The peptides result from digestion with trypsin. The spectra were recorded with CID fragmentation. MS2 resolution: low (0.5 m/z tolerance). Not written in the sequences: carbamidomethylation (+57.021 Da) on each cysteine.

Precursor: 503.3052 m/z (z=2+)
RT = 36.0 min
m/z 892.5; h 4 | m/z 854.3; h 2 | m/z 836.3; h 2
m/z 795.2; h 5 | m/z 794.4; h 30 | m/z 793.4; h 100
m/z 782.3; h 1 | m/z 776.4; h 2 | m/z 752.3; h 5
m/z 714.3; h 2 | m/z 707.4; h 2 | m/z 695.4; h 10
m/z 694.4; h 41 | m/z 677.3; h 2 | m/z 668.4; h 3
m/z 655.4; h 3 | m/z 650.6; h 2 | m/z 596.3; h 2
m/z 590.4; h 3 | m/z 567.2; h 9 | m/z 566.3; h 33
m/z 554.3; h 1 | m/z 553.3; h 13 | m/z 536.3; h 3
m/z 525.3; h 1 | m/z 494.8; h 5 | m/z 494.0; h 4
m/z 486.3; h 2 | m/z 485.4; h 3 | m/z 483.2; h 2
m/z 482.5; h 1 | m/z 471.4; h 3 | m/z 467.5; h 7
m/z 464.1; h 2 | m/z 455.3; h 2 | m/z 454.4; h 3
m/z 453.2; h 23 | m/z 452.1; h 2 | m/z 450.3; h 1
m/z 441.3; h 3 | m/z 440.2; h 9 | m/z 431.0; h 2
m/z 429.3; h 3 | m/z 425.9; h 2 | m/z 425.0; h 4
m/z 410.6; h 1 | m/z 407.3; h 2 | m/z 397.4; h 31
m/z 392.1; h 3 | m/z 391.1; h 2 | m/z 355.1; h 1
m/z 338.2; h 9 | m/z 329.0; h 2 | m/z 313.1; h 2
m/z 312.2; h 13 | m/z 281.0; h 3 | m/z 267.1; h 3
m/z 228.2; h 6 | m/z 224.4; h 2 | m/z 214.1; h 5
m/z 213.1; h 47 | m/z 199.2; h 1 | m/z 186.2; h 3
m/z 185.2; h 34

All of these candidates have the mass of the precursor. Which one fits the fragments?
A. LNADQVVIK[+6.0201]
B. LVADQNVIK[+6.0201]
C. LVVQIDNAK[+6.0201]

C: LVVQIDNAK[+6.0201].

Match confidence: 99%
Fragment ions: 793.4 [y7] | 213.1 [b2] | 694.4 [y6] | 185.2 [a2] | 566.3 [y5] | 397.4 [y7++] | 794.4 [y7 isotope] | 453.2 [y4] | 312.2 [b3] | 553.3 [b5] | 695.4 [y6 isotope] | 440.2 [b4] | 338.2 [y3] | 567.2 [y5 isotope] | 892.5 [y8] | 668.4 [b6] | 441.3 [b4 isotope] | 536.3 [b5-NH3] | 776.4 [y7-NH3] | 554.3 [b5 isotope]